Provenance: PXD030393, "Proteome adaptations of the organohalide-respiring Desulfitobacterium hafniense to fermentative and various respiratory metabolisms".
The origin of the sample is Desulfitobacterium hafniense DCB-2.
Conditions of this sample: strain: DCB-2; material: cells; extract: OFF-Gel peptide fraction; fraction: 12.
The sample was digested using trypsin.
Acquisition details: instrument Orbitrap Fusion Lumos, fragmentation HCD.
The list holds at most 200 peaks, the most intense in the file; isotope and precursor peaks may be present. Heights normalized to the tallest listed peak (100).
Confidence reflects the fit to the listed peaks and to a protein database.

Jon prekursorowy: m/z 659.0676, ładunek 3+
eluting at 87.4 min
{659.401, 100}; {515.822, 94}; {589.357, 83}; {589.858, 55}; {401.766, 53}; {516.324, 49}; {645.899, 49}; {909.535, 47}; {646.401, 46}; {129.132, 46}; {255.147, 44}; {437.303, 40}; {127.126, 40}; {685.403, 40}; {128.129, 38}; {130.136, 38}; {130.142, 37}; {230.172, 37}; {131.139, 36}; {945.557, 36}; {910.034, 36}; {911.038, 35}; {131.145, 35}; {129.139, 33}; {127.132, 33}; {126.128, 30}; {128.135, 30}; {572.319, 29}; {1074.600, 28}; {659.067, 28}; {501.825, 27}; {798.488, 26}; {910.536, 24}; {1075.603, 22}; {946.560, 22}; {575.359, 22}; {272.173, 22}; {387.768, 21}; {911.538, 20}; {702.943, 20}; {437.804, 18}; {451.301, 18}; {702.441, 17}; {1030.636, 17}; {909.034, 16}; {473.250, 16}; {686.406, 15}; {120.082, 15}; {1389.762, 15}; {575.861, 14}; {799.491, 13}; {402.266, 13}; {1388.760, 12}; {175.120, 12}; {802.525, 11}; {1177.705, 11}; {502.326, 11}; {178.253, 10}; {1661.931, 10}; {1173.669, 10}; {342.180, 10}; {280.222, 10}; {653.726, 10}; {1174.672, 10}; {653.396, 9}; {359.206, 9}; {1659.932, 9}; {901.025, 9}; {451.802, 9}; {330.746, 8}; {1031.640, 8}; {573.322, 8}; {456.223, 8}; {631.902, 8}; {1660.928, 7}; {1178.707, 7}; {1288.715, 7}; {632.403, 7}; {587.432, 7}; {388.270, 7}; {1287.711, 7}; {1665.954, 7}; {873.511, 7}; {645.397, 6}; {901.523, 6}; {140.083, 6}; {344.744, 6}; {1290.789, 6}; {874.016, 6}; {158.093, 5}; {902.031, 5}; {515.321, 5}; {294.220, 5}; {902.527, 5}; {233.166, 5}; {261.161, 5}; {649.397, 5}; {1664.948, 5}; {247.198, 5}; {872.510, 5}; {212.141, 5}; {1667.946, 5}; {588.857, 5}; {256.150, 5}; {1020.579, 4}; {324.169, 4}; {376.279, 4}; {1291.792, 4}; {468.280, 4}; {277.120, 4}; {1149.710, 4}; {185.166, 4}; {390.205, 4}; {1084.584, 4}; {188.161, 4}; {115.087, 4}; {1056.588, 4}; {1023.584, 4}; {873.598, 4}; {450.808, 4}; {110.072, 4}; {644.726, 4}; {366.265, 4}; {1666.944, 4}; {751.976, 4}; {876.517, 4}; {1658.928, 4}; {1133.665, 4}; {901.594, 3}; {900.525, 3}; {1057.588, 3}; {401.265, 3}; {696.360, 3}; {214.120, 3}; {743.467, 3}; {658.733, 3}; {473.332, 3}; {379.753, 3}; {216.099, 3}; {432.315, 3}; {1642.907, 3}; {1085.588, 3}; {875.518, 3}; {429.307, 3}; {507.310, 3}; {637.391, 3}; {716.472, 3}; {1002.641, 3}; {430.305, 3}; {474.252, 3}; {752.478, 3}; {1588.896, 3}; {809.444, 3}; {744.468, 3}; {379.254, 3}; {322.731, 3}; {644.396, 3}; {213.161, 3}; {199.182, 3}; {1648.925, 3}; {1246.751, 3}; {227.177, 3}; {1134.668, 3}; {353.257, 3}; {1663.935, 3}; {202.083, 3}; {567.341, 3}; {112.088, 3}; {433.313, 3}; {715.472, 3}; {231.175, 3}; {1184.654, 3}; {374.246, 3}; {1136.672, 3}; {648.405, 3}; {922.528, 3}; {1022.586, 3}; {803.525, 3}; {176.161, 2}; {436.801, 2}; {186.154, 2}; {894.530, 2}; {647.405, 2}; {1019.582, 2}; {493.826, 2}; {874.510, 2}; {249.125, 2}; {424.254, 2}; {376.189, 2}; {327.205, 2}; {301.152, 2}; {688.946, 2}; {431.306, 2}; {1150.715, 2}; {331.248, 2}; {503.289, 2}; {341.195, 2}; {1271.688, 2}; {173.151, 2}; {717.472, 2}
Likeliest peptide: (+229.16)-K(+229.16)TNVEFIIVNSPR (near certain)
Modifications: a TMT 6/10/11-plex tag on the N-terminus and a TMT 6/10/11-plex tag on K1
Elemental formula: C84[13C]8H153N21[15N]2O24
Monoisotopic mass: 1974.1668 Da
Mass error: +7.2 ppm
Bond coverage: 12 of 12
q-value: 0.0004
Species: Desulfitobacterium hafniense
Neutral mass: 1974.181 Da
Fragment assignments:
175.120 → y1
272.173 → y2
359.206 → y3
473.250 → y4
572.319 → y5
685.403 → y6
798.488 → y7
945.557 → y8
1074.600 → y9
1173.669 → y10
1287.711 → y11
1388.760 → y12
587.432 → b1
294.220 → b1^2+
344.744 → b2^2+
802.525 → b3
401.766 → b3^2+
901.594 → b4
451.301 → b4^2+
1030.636 → b5
515.822 → b5^2+
1177.705 → b6
589.357 → b6^2+
1290.789 → b7
645.899 → b7^2+
702.441 → b8^2+
751.976 → b9^2+
158.093 → y1-NH3
255.147 → y2-NH3
341.195 → y3-H2O
342.180 → y3-NH3
456.223 → y4-NH3
1056.588 → y9-H2O
507.310 → b5-NH3^2+
637.391 → b7-NH3^2+
743.467 → b9-NH3^2+
873.598 → a4
1002.641 → a5
1149.710 → a6
653.396 → prec-NH3^3+
659.067 → prec^3+
185.166 → int. IV-CO
199.182 → int. II-CO
202.083 → int. NS
213.161 → int. IV
214.120 → int. NV
216.099 → int. TN
227.177 → int. II
233.166 → int. FI-CO
249.125 → int. EF-CO
261.161 → int. FI
277.120 → int. EF
301.152 → int. VNS
327.205 → int. IVN
374.246 → int. FII
376.189 → int. VEF
390.205 → int. EFI
503.289 → int. EFII
112.088 → immonium R-NH3
120.082 → immonium F
230.172 → intact tag
126.128 → reporter
127.126 → reporter
127.132 → reporter
128.129 → reporter
128.135 → reporter
129.132 → reporter
129.139 → reporter
130.136 → reporter
130.142 → reporter
131.139 → reporter
131.145 → reporter
231.175 → intact tag M+1
256.150 → y2-NH3 M+1
402.266 → b3^2+ M+1
451.802 → b4^2+ M+1
474.252 → y4 M+1
516.324 → b5^2+ M+1
573.322 → y5 M+1
589.858 → b6^2+ M+1
646.401 → b7^2+ M+1
653.726 → prec-NH3^3+ M+1
686.406 → y6 M+1
702.943 → b8^2+ M+1
752.478 → b9^2+ M+1
799.491 → y7 M+1
803.525 → b3 M+1
946.560 → y8 M+1
1031.640 → b5 M+1
1057.588 → y9-H2O M+1
1075.603 → y9 M+1
1150.715 → a6 M+1
1174.672 → y10 M+1
1178.707 → b6 M+1
1288.715 → y11 M+1
1291.792 → b7 M+1
1389.762 → y12 M+1